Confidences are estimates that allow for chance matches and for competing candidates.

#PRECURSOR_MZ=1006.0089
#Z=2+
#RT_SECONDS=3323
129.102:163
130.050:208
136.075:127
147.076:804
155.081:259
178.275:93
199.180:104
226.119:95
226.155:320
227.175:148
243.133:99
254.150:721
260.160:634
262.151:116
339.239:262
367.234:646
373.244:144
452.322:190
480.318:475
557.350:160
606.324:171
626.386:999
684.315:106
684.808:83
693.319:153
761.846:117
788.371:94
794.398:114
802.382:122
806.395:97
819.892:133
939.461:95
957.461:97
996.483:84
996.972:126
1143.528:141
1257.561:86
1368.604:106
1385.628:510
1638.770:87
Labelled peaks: 130.050 (y1-NH3), 136.075 (immonium Y), 147.076 (y1), 155.081 (int. PG), 199.180 (int. LI-CO), 226.119 (int. QP), 227.175 (int. LI), 243.133 (y2-NH3), 254.150 (int. PGV), 260.160 (y2), 367.234 (int. PGVL), 373.244 (y3), 480.318 (int. PGVLI), 606.324 (b5), 626.386 (y6), 684.315 (b12-H2O^2), 684.808 (b12-NH3^2), 693.319 (b12^2), 761.846 (b14-NH3^2), 794.398 (b7), 819.892 (b15^2), 939.461 (b8-H2O), 957.461 (b8), 1143.528 (b10), 1257.561 (b11), 1368.604 (b12-NH3), 1385.628 (b12), 1638.770 (b15)
Ranked matches:
1. KTQTFSTYADNQPGVLIQ [99%]
Mods: none; Formula: C89H139N23O30; Intensity explained: 80%; Bond coverage: 9 of 17; Measured neutral mass: 2010.003 Da; Order taken from the database: K1-F5, S6-T7, A9-D10, P13-V15

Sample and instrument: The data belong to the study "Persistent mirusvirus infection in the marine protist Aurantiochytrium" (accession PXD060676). Sample details: organism: Aurantiochytrium limacinum; strain: ATCC MYA-1381. enzyme=trypsin. Instrument and fragmentation method: Orbitrap Fusion Lumos, HCD.